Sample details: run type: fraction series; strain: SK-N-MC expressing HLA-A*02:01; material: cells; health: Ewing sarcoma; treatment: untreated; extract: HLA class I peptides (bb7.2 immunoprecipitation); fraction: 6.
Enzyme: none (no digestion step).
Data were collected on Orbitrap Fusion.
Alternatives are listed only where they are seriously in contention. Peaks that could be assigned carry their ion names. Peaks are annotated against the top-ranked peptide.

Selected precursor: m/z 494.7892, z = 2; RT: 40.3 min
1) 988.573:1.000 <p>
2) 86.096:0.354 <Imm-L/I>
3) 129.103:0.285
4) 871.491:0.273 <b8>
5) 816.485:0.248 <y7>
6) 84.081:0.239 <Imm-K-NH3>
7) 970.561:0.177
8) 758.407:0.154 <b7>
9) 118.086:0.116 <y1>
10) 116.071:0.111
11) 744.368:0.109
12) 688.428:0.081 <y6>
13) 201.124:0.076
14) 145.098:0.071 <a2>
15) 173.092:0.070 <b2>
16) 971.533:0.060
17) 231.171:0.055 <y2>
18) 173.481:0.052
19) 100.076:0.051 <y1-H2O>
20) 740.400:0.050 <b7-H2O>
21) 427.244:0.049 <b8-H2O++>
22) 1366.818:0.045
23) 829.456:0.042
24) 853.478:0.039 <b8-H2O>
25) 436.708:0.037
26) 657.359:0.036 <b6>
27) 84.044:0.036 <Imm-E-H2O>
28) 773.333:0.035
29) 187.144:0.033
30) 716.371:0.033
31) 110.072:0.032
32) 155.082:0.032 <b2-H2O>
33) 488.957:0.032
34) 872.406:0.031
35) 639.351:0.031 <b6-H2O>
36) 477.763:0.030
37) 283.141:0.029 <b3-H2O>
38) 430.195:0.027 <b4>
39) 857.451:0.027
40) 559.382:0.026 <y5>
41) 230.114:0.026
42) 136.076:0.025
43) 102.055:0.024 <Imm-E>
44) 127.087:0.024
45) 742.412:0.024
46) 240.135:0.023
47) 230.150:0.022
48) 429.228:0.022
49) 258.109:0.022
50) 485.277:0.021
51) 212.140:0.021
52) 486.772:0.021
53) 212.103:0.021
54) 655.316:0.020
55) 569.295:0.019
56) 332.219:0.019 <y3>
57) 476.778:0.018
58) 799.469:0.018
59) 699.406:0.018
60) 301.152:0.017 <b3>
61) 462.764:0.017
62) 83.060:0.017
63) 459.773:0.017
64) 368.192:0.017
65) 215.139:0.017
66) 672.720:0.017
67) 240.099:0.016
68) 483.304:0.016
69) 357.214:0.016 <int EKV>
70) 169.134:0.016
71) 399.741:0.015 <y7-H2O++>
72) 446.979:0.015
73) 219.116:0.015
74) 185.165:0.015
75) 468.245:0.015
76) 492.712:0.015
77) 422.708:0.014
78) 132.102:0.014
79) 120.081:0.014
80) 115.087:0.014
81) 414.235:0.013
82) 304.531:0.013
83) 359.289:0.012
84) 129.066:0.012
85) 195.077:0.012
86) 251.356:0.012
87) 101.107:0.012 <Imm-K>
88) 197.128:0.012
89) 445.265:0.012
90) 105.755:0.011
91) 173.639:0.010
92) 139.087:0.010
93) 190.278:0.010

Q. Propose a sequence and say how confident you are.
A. ATQEKVTLV - 0.99